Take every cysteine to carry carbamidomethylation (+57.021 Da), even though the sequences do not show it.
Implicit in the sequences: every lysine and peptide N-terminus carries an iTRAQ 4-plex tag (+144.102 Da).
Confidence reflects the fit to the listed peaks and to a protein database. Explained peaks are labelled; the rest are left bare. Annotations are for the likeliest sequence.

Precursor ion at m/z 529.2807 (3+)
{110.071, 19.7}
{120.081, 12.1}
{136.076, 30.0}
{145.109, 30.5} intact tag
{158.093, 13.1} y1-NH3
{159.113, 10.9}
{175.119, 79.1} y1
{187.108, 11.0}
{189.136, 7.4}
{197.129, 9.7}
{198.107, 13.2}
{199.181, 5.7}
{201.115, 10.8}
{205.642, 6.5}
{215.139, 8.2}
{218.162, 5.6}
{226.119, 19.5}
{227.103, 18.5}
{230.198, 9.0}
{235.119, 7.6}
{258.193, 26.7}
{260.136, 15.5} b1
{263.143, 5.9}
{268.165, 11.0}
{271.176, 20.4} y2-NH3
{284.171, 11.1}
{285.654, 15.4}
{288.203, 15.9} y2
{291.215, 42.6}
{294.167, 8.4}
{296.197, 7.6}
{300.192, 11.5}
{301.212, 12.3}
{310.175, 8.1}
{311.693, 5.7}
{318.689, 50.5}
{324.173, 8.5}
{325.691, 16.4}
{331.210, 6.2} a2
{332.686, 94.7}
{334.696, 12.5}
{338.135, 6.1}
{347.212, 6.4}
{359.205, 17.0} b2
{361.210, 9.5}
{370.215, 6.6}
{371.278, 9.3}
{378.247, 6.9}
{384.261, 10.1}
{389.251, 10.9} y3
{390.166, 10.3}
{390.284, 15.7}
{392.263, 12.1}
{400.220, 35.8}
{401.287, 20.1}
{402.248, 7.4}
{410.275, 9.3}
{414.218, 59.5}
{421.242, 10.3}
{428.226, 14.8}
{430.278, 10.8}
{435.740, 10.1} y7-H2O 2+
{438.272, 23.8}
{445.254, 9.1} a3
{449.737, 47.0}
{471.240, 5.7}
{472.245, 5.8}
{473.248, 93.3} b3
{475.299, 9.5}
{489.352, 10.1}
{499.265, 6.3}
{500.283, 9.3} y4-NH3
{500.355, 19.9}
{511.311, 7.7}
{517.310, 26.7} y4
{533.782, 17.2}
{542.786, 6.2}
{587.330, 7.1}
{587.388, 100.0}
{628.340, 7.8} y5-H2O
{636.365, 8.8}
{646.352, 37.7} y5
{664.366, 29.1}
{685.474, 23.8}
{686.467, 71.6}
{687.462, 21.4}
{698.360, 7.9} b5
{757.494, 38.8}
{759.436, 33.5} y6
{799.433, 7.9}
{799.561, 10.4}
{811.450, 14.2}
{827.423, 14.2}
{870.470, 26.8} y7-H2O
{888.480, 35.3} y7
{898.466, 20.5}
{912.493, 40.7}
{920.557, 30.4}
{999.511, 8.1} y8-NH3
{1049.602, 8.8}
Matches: {"DVNPQELEQTIR": 0.99}
Mods: only the fixed ones
Matched intensity: 27%
Cleavages seen: 10 of 11
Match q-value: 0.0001
Protein match: Dynein axonemal intermediate chain 2 (Dnai2, A2AC93)
Location: 84-95
Precursor neutral mass: 1584.820 Da
Order taken from the database: P4-Q5

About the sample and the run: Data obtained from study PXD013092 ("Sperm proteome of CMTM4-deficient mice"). The sample derives from Mus musculus. Recorded for this sample: material: sperm; itraq mix: Cmtm4 knockout and wild type. Proteins were proteolysed with trypsin. The mass spectrometer used for acquisition was Q Exactive.